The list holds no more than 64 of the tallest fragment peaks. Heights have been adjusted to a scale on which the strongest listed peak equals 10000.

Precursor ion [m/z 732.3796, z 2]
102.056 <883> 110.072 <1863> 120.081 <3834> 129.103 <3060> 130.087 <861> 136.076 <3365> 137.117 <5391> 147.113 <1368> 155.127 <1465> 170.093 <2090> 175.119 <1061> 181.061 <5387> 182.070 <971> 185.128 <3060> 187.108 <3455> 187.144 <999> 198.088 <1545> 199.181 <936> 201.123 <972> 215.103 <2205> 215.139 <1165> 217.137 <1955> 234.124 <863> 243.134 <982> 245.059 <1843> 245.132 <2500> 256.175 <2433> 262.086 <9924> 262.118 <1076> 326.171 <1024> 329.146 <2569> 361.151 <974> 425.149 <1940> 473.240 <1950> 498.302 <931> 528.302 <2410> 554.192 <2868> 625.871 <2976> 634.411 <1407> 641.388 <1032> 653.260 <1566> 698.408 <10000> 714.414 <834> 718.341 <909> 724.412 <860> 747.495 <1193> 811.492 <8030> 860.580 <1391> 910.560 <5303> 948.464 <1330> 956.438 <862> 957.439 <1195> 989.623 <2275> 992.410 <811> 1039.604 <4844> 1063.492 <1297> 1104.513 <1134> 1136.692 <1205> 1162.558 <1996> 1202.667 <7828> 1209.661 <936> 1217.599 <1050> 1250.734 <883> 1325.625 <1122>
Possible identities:
1) NM[+15.9949]YEVIGLTLER[+10.0083] (high, 99%)
PTMs: oxidation on M2 and a heavy SILAC label on R12
Calculated mass: 1462.7365 Da
Mass error: +5.5 ppm
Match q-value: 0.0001
Source protein: Peptide-N(4)-(N-acetyl-beta-glucosaminyl)asparagine amidase (Pngl, Q7KRR5)
Precursor neutral mass: 1462.745 Da
Order not fixed by the main ion series: N1-M2, T9-E11
Annotated peaks: E immonium = 102.056 | Y immonium = 136.076 | y1 = 185.128 | int. LT-CO = 187.144 | b2-CH4SO = 198.088 | int. LT = 215.139 | int. LE = 243.134 | b2-NH3 = 245.059 | b2 = 262.086 | b3-CH4SO = 361.151 | b3 = 425.149 | y4 = 528.302 | b4 = 554.192 | y5 = 641.388 | b5 = 653.260 | y6 = 698.408 | y7 = 811.492 | y8 = 910.560 | y9 = 1039.604 | y10 = 1202.667

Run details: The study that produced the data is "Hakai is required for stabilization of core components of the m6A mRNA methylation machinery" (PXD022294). The sample material stems from Drosophila melanogaster. The sample: strain: S2R+; material: cells; silac mix: Hakai knockdown (heavy) vs lacZ control knockdown (light), forward. The protease used was trypsin. Data were collected with HCD fragmentation on Q Exactive Plus.